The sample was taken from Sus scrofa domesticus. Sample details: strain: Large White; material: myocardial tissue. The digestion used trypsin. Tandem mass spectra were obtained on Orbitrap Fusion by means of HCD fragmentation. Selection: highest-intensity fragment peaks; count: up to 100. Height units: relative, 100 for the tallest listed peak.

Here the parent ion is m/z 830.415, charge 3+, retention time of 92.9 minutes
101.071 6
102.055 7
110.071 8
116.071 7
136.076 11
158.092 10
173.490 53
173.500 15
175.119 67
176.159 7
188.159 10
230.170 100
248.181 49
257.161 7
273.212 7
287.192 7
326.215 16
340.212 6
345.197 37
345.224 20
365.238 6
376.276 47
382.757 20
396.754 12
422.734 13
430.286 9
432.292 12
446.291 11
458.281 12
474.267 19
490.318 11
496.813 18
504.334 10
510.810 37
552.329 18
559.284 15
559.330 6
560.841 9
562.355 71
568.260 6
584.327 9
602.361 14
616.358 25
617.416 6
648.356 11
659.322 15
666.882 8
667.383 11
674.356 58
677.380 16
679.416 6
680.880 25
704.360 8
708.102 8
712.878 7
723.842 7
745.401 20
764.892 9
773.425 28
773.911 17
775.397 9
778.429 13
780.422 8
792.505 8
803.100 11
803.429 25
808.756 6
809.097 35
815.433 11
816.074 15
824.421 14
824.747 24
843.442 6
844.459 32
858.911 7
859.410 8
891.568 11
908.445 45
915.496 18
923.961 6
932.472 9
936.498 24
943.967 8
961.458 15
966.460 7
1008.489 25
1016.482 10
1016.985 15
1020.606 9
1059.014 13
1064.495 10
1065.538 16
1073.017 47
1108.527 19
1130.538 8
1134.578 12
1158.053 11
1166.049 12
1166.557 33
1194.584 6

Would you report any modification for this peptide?
Yes, modified as follows: a TMT 6/10/11-plex tag on the N-terminus.

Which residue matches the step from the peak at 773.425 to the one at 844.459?
Subtraction gives 71.034, which matches the residue mass of alanine (A) (71.037).

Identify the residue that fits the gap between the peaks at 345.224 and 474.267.
Measured gap 129.043 versus residue mass 129.043: a match to glutamate (E).

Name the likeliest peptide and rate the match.
[+229.1629]-DLTDVAAQEAEREGATEEAVR, 0.99

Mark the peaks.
{"whole tag": 230.170, "y(1)": 175.119, "b(4)": 674.356, "b(18)^2": 1073.017, "y(17)^2": 908.445, "b(1)": 345.197, "b(6)": 844.459, "b(5)": 773.425, "b(17)^2": 1008.489, "p-NH3^3": 824.747, "y(3)": 345.224, "y(4)": 474.267, "b(19)^2": 1108.527, "b(7)": 915.496, "y(12)^2": 659.322, "y(19)^2 M+1": 1016.985, "y(9)": 961.458, "y(10)^2": 559.284, "b(2)": 458.281, "b(20)^2": 1158.053, "y(19)^2": 1016.482, "y(1)-NH3": 158.092, "b(18)-NH3^2": 1064.495, "a(2)": 430.286, "b(12)^2": 764.892, "y(7)": 775.397, "y(16)^2 M+1": 859.410, "b(16)^2": 943.967, "y(6)": 704.360, "Imm-E": 102.055, "y(16)^2": 858.911, "y(13)^2": 723.842, "y(2)-NH3": 257.161, "Imm-Q": 101.071, "b(3)": 559.330}

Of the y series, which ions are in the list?
y1, y3, y4, y6, y7, y9, y10, y12, y13, y16, y17 and y19.

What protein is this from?
Methylthioribose-1-phosphate isomerase (MRI1, A0A8D1Q6A0), residues 166 to 186.

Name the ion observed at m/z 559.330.
The annotation at m/z 559.330 is b(3), which stands for the first 3 residues (DLT), charge 1+.